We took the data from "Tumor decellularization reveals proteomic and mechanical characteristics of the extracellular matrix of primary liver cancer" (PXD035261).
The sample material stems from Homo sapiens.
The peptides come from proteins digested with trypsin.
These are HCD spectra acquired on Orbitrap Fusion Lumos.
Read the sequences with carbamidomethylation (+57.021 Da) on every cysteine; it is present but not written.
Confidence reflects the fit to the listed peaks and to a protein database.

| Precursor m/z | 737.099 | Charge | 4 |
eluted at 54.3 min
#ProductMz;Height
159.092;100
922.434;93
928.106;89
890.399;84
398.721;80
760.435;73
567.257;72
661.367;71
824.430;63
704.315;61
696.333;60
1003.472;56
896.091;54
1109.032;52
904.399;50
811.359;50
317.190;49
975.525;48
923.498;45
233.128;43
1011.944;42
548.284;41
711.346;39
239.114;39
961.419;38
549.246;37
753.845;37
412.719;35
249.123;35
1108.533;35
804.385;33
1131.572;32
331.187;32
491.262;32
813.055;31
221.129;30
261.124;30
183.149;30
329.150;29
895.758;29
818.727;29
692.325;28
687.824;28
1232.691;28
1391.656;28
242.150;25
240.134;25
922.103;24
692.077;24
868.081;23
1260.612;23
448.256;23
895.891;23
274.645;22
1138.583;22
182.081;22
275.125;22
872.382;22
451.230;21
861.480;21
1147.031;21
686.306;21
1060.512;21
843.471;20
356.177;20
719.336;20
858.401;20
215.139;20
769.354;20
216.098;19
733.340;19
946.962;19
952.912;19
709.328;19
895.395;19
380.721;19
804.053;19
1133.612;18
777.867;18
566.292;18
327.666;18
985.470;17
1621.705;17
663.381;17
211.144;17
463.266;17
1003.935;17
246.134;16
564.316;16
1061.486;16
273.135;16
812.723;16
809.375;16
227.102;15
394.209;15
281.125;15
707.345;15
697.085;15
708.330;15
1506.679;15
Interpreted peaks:
- y1 +Y, 182.081
- y2 +F, 329.150
- y4 +HT, 567.257
- y5 +H, 704.315
- y6 +W, 890.399
- y7 +I, 1003.472
- y8 +K, 1131.572
- y8^2+, 566.292
- y9 +E, 1260.612
- y10 +M, 1391.656
- y10^2+, 696.333
- y11 +D, 1506.679
- y11^2+, 753.845
- y12 +D, 1621.705
- y12^2+, 811.359
- y13^2+ +W, 904.399
- y14^2+ +N, 961.419
- y15^2+ +T, 1011.944
- y18^3+ +GII, 769.354
- y21^3+ +IEH, 895.758
- y22^3+ +P, 928.106
- b2 +YP, 261.124
- b8, 923.498
- b10 +TN, 1138.583
- b13^2+ +WDD, 777.867
- b22^3+, 922.103
- y4-H2O, 549.246
- y4-H2O^2+, 275.125
- y5-H2O, 686.306
- y6-H2O, 872.382
- y7-H2O, 985.470
- y10-NH3^2+, 687.824
- y13-H2O^2+, 895.395
- y13-NH3^2+, 895.891
- y14-NH3^2+, 952.912
- b12-H2O^2+, 711.346
- a2, 233.128
- PI-CO internal, 183.149
- PI internal, 211.144
- IT internal, 215.139
- TN internal, 216.098
- TF-CO internal, 221.129
- HT internal, 239.114
- TF internal, 249.123
- imm. W, 159.092
- y21^3+ iso1, 896.091
Putative peptide: YPIEHGIITNWDDMEKIWHHTFY (confidence 99%)
PTMs: none; Molecular formula: C139H189N33O37S; Share of listed intensity explained: 52%; Bonds covered: 17 of 22; Order taken from the database: I3-H5, G6-I8, H20-T21